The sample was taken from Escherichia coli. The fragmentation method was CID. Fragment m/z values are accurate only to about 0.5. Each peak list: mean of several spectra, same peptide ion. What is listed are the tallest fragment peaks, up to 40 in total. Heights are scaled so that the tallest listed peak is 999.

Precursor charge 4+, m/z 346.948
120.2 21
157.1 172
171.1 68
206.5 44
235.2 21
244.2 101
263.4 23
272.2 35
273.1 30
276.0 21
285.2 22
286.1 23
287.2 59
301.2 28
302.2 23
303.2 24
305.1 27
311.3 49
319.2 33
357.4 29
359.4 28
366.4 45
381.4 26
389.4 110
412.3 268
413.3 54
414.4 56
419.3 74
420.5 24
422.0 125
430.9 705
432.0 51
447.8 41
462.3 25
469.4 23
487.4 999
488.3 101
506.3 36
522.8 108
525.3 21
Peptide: RSPAIEEWLRK 0.99
PTMs: none
Formula: C62H101N19O17
Share of listed intensity explained: 64%
Bonds covered: 5 of 10
Protein's organism: Escherichia coli
Fragment annotation: y7++ at 487.4 | y6++ at 430.9 | b4+ at 412.3 | y6-H2O++ at 422.0 | y8++ at 522.8 | b2+ at 244.2 | b4+ 13C at 413.3 | y2+ at 303.2 | b5+ at 525.3